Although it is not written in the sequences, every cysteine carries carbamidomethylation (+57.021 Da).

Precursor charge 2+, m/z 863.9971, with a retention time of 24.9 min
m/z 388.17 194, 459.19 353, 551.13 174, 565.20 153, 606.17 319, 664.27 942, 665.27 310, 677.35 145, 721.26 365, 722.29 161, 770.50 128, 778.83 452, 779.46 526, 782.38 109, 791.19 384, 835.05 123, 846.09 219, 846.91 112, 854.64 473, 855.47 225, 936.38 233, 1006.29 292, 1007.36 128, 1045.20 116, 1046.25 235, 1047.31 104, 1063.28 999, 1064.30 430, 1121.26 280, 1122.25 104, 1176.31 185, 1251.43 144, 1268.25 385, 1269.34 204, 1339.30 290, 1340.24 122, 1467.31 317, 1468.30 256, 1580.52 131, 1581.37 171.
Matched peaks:
| m/z | ion |
|---|---|
| 388.17 | y3 |
| 459.19 | y4 |
| 551.13 | b6 |
| 606.17 | y5 |
| 664.27 | b7 |
| 665.27 | b7 13C |
| 677.35 | y6 |
| 721.26 | b8 |
| 722.29 | b8 13C |
| 778.83 | y15(2+) |
| 791.19 | y7 |
| 835.05 | b9 |
| 854.64 | prec-H2O(2+) |
| 936.38 | b10 |
| 1006.29 | y9 |
| 1007.36 | y9 13C |
| 1045.20 | y10-H2O |
| 1046.25 | y10-NH3 |
| 1047.31 | y10-NH3 13C |
| 1063.28 | y10 |
| 1064.30 | y10 13C |
| 1121.26 | b12 |
| 1122.25 | b12 13C |
| 1176.31 | y11 |
| 1251.43 | b13-NH3 |
| 1268.25 | b13 |
| 1269.34 | b13 13C |
| 1339.30 | b14 |
| 1340.24 | b14 13C |
| 1580.52 | b16 |
Suggested sequence: AVPVALLGNTNAFAQLK (99%)
Elemental formula: C79H131N21O22
Theoretical neutral mass: 1725.9778 Da
Neutral mass: 1725.980 Da
Order not fixed by the main ion series: A1-V2, P3-L6, Q15-L16

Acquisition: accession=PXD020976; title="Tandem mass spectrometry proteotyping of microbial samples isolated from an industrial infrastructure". The peptides come from proteins digested with trypsin. Measurements were performed with LTQ Orbitrap as the instrument. Fragment m/z values are accurate only to about 0.5.